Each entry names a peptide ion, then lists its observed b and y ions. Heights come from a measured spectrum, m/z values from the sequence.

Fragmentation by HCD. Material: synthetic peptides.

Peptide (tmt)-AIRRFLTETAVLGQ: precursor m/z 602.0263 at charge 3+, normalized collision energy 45
* (147.0764,100.0) = y1
* (204.0979,80.0) = y2
* (301.2073,40.0) = b1
* (317.1819,4.6) = y3
* (363.7504,7.7) = b4++
* (414.2914,7.7) = b2
* (437.2846,4.6) = b5++
* (487.2875,9.2) = y5
* (493.8267,4.6) = b6++
* (544.3505,9.2) = b7++
* (570.3925,16.9) = b3
* (608.8718,56.9) = b8++
* (659.3956,93.8) = b9++
* (694.9142,69.2) = b10++
* (744.4484,10.8) = b11++
* (1388.8212,3.1) = b10

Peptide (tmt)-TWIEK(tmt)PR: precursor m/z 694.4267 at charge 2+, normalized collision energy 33
* (175.1190,23.0) = y1
* (272.1717,46.0) = y2
* (331.2179,92.0) = b1
* (517.2972,44.0) = b2
* (529.3214,10.0) = y6++
* (558.8445,41.0) = b5++
* (607.3709,20.0) = b6++
* (629.4296,100.0) = y3
* (630.3813,28.0) = b3
* (758.4722,39.0) = y4
* (759.4238,70.0) = b4
* (871.5563,37.0) = y5
* (1057.6356,80.0) = y6
* (1116.6818,17.0) = b5
* (1213.7345,22.0) = b6

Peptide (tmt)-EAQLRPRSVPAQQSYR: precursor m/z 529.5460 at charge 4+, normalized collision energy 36
* (175.1190,80.9) = y1
* (277.1401,2.1) = y4++
* (338.1823,19.2) = y2
* (359.2128,19.2) = b1
* (360.8874,38.3) = b7+++
* (389.8980,36.2) = b8+++
* (414.2505,27.7) = b5++
* (422.9208,19.2) = b9+++
* (425.2143,97.9) = y3
* (430.2499,14.9) = b2
* (455.2718,17.0) = b10+++
* (478.9508,34.0) = b11+++
* (519.9584,4.3) = y13+++
* (521.6370,59.6) = b12+++
* (540.8274,4.3) = b7++
* (553.2729,100.0) = y4
* (558.3085,29.8) = b3
* (562.6447,2.1) = y14+++
* (564.3232,48.9) = b13+++
* (584.3434,25.5) = b8++
* (586.3237,34.0) = y15+++
* (593.3339,57.5) = b14+++
* (633.8776,4.3) = b9++
* (644.8415,40.4) = y11++
* (647.6883,34.0) = b15+++
* (671.3926,6.4) = b4
* (681.3315,61.7) = y5
* (717.9225,19.2) = b11++
* (752.3686,42.6) = y6
* (781.9518,12.8) = b12++
* (845.9811,2.1) = b13++
* (849.4213,55.3) = y7
* (878.9819,4.3) = y15++
* (889.4971,2.1) = b14++
* (948.4897,12.8) = y8
* (1035.5217,6.4) = y9

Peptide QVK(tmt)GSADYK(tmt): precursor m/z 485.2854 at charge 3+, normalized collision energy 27
* (228.1343,15.0) = b2
* (270.1732,11.0) = y2++
* (293.1997,8.0) = b3++
* (365.2265,15.0) = b5++
* (376.2757,80.0) = y1
* (458.2585,8.0) = b7++
* (539.3391,73.0) = y2
* (613.8609,100.0) = y7++
* (654.3660,77.0) = y3
* (663.3951,9.0) = y8++
* (725.4031,44.0) = y4
* (869.4566,15.0) = y6

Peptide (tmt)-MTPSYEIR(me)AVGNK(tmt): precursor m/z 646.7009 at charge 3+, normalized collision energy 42
* (361.2107,100.0) = b1
* (376.2757,47.0) = y1
* (444.2849,4.0) = y6++
* (462.2584,86.0) = b2
* (490.3187,15.0) = y2
* (500.8269,55.0) = y7++
* (547.3401,92.0) = y3
* (611.3286,6.0) = b8++
* (646.3431,26.0) = b4
* (646.4086,30.0) = y4
* (717.4457,59.0) = y5
* (738.9222,27.0) = y11++
* (781.9136,4.0) = b12++
* (789.4460,13.0) = y12++
* (809.4065,30.0) = b5
* (938.4491,49.0) = b6
* (1051.5332,9.0) = b7

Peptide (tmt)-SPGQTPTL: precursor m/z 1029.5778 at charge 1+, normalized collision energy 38
* (233.1496,10.0) = y2
* (317.2022,100.0) = b1
* (330.2024,29.0) = y3
* (414.2550,2.0) = b2
* (431.2500,9.0) = y4
* (471.2765,25.0) = b3
* (599.3350,85.0) = b4
* (700.3827,32.0) = b5
* (713.3828,14.0) = y7
* (898.4832,3.0) = b7

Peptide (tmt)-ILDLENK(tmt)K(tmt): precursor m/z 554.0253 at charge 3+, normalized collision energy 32
* (343.2543,17.5) = b1
* (367.2704,4.1) = y2++
* (376.2757,8.2) = y1
* (424.2919,24.7) = y3++
* (456.3383,6.2) = b2
* (488.8132,5.2) = y4++
* (545.3552,100.0) = y5++
* (571.3653,52.6) = b3
* (602.8687,14.4) = y6++
* (642.9000,5.2) = b7++
* (659.4108,46.4) = y7++
* (684.4493,3.1) = b4
* (813.4919,8.2) = b5
* (847.5765,2.1) = y3

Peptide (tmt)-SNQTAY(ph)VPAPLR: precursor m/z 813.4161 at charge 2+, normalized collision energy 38
* (175.1190,68.0) = y1
* (288.2030,4.0) = y2
* (317.2022,30.0) = b1
* (385.2558,100.0) = y3
* (431.2452,26.0) = b2
* (456.2929,7.0) = y4
* (553.3456,49.0) = y5
* (559.3038,29.0) = b3
* (652.4141,13.0) = y6
* (660.3514,21.0) = b4
* (731.3885,35.0) = b5
* (895.4437,11.0) = y7
* (966.4808,14.0) = y8
* (974.4182,36.0) = b6
* (1067.5286,15.0) = y9
* (1073.4866,29.0) = b7
* (1170.5394,4.0) = b8
* (1195.5872,2.0) = y10
* (1241.5765,16.0) = b9
* (1309.6300,6.0) = y11
* (1451.7133,8.0) = b11

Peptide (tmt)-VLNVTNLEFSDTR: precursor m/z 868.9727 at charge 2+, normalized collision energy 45
* (175.1190,36.0) = y1
* (276.1666,100.0) = y2
* (329.2386,47.0) = b1
* (391.1936,2.0) = y3
* (442.3227,25.0) = b2
* (478.2256,2.0) = y4
* (556.3656,42.0) = b3
* (625.2940,6.0) = y5
* (655.4340,12.0) = b4
* (754.3366,1.0) = y6
* (756.4817,6.0) = b5
* (867.4207,1.0) = y7
* (870.5247,8.0) = b6
* (981.4636,1.0) = y8
* (1082.5112,1.0) = y9